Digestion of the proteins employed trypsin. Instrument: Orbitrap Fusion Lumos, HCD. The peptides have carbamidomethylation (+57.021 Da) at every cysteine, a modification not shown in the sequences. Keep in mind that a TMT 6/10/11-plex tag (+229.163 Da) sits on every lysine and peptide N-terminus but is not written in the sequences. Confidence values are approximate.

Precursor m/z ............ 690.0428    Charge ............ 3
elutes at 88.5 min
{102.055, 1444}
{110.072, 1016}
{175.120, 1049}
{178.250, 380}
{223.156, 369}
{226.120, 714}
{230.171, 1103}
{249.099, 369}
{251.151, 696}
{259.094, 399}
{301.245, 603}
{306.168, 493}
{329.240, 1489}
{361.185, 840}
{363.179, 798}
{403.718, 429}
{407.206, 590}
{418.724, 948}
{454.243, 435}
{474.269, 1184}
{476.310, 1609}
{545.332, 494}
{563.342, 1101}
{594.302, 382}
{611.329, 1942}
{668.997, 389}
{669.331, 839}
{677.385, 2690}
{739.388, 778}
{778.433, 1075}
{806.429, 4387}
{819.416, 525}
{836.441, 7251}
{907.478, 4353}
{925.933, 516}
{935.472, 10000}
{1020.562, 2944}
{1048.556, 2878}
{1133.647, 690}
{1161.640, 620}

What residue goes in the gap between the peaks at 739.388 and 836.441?
The interval measures 97.053 and matches proline (P), residue mass 97.053.

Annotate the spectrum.
mz,ion
175.120,y1
361.185,y3
474.269,y4
611.329,y5
306.168,y5++
739.388,y6
836.441,y7
418.724,y7++
907.478,y8
454.243,y8++
1020.562,y9
1133.647,y10
329.240,b1
476.310,b2
563.342,b3
677.385,b4
806.429,b5
935.472,b6
1048.556,b7
1161.640,b8
594.302,y5-NH3
819.416,y7-NH3
545.332,b3-H2O
301.245,a1
778.433,a5
223.156,int HL-CO
226.120,int PQ
251.151,int HL
259.094,int EE
363.179,int PQH
102.055,E immonium
110.072,H immonium
230.171,whole tag

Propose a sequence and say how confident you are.
VFSNEEILAPQHLGER
Match probability: 0.99
Also possible: nothing close

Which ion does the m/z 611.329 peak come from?
The ion y5 accounts for m/z 611.329: the last 5 residues (HLGER), charge 1+.

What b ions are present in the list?
b1, b2, b3, b4, b5, b6, b7 and b8.

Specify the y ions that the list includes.
y1, y3, y4, y5, y6, y7, y8, y9 and y10.